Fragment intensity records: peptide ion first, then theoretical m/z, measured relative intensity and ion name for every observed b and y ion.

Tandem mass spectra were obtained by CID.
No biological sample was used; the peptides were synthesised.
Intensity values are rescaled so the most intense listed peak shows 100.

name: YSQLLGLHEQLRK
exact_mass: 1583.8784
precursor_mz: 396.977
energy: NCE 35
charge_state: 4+
|m/z|Intensität [%]|Zuordnung|
|:---|:---|:---|
|980.564|1|y8|
|912.494|1|b8|
|810.458|1|y6|
|775.435|1|b7|
|673.399|1|y5|
|662.351|2|b6|
|641.843|1|b11^2|
|605.329|7|b5|
|603.870|31|y10^2|
|547.327|50|y9^2|
|544.357|2|y4|
|521.272|3|b9^2|
|492.245|44|b4|
|490.785|100|y8^2|
|480.265|5|b12^3|
|474.612|24|y12^3|
|456.751|2|b8^2|
|445.602|6|y11^3|
|416.298|1|y3|
|405.733|6|y6^2|
|402.915|2|y10^3|
|379.161|26|b3|
|365.221|17|y9^3|
|337.203|2|y5^2|
|327.526|14|y8^3|
|308.519|3|y7^3|
|303.214|8|y2|
|251.103|13|b2|
|225.138|2|y5^3|
|182.124|1|y4^3|
|152.111|1|y2^2|
|147.113|4|y1|
$$$$

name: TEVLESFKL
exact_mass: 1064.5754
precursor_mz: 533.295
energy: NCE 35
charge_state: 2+
|m/z|Intensität [%]|Zuordnung|
|:---|:---|:---|
|964.535|1|y8|
|934.488|31|b8|
|835.492|100|y7|
|806.393|27|b7|
|736.424|53|y6|
|659.325|10|b6|
|623.340|33|y5|
|572.293|23|b5|
|494.297|20|y4|
|482.771|1|y8^2|
|467.748|32|b8^2|
|443.250|15|b4|
|418.250|3|y7^2|
|407.265|7|y3|
|368.716|1|y6^2|
|330.166|28|b3|
|312.174|1|y5^2|
|260.197|10|y2|
|231.098|59|b2|
$$$$

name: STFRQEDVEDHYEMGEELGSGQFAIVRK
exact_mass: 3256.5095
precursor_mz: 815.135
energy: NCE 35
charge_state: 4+
|m/z|Intensität [%]|Zuordnung|
|:---|:---|:---|
|1767.728|1|b14|
|1507.645|3|b12|
|1490.796|1|y14|
|1433.775|2|y13|
|1428.625|1|b25^2|
|1383.637|1|y24^2|
|1372.083|1|b24^2|
|1344.582|3|b11|
|1319.608|3|y23^2|
|1304.732|1|y12|
|1263.030|15|b22^2|
|1207.523|24|b10|
|1199.000|10|b21^2|
|1197.573|4|y21^2|
|1175.690|4|y11|
|1170.490|10|b20^2|
|1148.039|6|y20^2|
|1126.974|28|b19^2|
|1098.463|37|b18^2|
|1092.496|21|b9|
|1083.518|7|y19^2|
|1062.605|24|y10|
|1057.500|9|y27^3|
|1041.921|100|b17^2|
|1037.809|17|b27^3|
|1023.817|6|y26^3|
|1005.584|17|y9|
|977.400|50|b16^2|
|963.453|17|b8|
|957.475|55|y17^2|
|952.752|5|b25^3|
|922.761|5|y24^3|
|918.552|21|y8|
|915.057|6|b24^3|
|912.878|14|b15^2|
|884.368|26|b14^2|
|880.075|3|y23^3|
|875.943|47|y16^2|
|864.385|47|b7|
|861.531|12|y7|
|842.356|4|b22^3|
|837.060|13|y22^3|
|818.847|17|b13^2|
|799.669|53|b21^3|
|798.718|79|y21^3|
|780.662|6|b20^3|
|754.326|27|b12^2|
|751.652|20|b19^3|
|749.358|28|b6|
|745.902|20|y14^2|
|733.472|50|y6|
|732.644|13|b18^3|
|722.681|31|y19^3|
|717.391|10|y13^2|
|684.339|36|y18^3|
|672.794|23|b11^2|
|652.870|5|y12^2|
|651.935|4|b16^3|
|638.652|3|y17^3|
|620.315|3|b5|
|604.265|7|b10^2|
|588.348|19|y11^2|
|586.404|29|y5|
|584.298|2|y16^3|
|546.751|4|b9^2|
|546.234|4|b13^3|
|541.284|4|y15^3|
|531.806|8|y10^2|
|515.366|20|y4|
|503.296|6|y9^2|
|503.220|6|b12^3|
|497.604|2|y14^3|
|492.257|2|b4|
|482.230|3|b8^2|
|478.596|1|y13^3|
|459.780|4|y8^2|
|448.865|1|b11^3|
|435.582|1|y12^3|
|431.269|2|y7^2|
|402.282|9|y3|
|392.568|1|y11^3|
|375.182|1|b6^2|
|367.240|4|y6^2|
|303.214|5|y2|
|245.162|1|y6^3|
$$$$